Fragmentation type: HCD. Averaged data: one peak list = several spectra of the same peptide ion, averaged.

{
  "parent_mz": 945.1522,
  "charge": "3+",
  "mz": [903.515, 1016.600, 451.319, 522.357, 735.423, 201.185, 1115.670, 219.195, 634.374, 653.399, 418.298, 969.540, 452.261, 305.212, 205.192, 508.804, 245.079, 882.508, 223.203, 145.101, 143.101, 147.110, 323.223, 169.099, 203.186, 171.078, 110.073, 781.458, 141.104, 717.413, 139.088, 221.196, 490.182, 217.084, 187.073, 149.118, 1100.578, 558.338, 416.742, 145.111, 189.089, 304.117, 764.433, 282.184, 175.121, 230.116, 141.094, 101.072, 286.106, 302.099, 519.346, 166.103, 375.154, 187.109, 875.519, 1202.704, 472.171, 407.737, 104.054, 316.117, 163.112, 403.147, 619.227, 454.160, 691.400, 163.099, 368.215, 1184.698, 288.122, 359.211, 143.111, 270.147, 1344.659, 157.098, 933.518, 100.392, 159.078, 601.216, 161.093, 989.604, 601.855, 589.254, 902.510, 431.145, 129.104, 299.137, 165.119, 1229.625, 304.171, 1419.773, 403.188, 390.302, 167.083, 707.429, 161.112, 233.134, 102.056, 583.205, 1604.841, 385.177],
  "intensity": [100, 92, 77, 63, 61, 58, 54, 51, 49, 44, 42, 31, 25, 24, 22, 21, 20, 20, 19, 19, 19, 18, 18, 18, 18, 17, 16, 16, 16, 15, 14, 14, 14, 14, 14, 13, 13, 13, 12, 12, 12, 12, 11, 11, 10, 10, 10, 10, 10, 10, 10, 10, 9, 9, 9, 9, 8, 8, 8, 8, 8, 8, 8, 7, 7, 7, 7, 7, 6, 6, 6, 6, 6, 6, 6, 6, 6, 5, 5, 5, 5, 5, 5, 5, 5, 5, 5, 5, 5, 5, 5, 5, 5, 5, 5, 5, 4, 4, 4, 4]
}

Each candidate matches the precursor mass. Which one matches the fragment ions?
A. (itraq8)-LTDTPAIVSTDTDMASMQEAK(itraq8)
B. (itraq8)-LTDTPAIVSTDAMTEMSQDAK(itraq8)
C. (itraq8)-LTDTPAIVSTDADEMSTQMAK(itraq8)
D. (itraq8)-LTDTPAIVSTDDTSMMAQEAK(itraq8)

Candidate C.

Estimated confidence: 0.99
Annotated peaks: 101.07 (immonium Q), 102.06 (immonium E), 104.05 (immonium M), 141.10 (internal PA-CO), 159.08 (internal DA-CO), 161.09 (internal ST-CO), 169.10 (internal PA), 171.08 (internal ST-H2O), 187.07 (internal DA), 187.11 (internal VS), 189.09 (internal ST), 217.08 (internal TD), 230.12 (internal TQ), 245.08 (internal DE), 270.15 (internal TPA), 282.18 (internal PAI), 286.11 (internal STD-H2O), 288.12 (internal TDA), 302.10 (internal DAD), 304.12 (internal STD), 305.21 (intact tag), 316.12 (internal ADE), 375.15 (internal STDA), 385.18 (internal DTPA), 390.30 (a1), 403.15 (internal TDAD), 403.19 (internal VSTD), 418.30 (b1), 431.15 (internal DADE), 451.32 (y1), 519.35 (b2), 522.36 (y2), 634.37 (b3), 653.40 (y3), 707.43 (a4), 717.41 (b4-H2O), 735.42 (b4), 764.43 (y4-NH3), 781.46 (y4), 875.52 (a6), 882.51 (y5), 903.52 (b6), 969.54 (y6), 1016.60 (b7), 1100.58 (y7), 1115.67 (b8), 1184.70 (b9-H2O), 1202.70 (b9), 1229.63 (y8), 1344.66 (y9), 1604.84 (b13)